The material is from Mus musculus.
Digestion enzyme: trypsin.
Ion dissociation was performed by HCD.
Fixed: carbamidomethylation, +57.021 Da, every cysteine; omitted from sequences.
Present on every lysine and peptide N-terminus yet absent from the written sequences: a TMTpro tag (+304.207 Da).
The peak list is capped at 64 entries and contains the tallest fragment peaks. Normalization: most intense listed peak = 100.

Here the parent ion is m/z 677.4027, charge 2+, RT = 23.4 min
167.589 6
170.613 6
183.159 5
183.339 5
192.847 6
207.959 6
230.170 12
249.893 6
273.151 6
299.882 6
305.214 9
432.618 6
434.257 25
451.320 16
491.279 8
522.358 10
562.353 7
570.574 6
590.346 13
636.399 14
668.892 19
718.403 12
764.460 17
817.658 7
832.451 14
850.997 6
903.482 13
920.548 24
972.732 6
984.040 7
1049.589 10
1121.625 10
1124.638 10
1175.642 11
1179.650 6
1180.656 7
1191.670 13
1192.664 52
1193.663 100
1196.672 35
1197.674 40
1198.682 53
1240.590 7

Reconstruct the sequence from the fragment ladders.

Precursor (2+) at m/z 677.4027: neutral mass 1352.791 Da.

y ladder, starting at 19.018 for water plus a proton, read from the C-terminus:
y1 451.320: +432.302 = K(+304.21)
y2 522.358: +71.038 = A
y3 636.399: +114.041 = N
y4 764.460: +128.061 = Q
y? 920.548: +156.088 = tentatively R, or G + V, order unknown
How far from the last y ion to MH+? 433.25 = E with the terminal +304.21

b ions in order from the N-terminus, measured from a proton (1.007):
b1 434.257: +433.250 = E with the terminal +304.21
b2 491.279: +57.022 = G
b3 590.346: +99.067 = V
b4 718.403: +128.057 = Q
b5 832.451: +114.048 = N
b6 903.482: +71.031 = A
From the final b ion to the full peptide (MH+, water subtracted): 432.31 = K(+304.21)

The spectrum is assigned to EGVQNAK, calculated mass 1352.791 Da.

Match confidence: 0.99
Peak identities: 305.214 (cleaved tag), 434.257 (b1+), 451.320 (y1+), 491.279 (b2+), 522.358 (y2+), 562.353 (a3+), 590.346 (b3+), 636.399 (y3+), 668.892 (precursor-NH3++), 718.403 (b4+), 764.460 (y4+), 832.451 (b5+), 903.482 (b6+), 920.548 (y6+)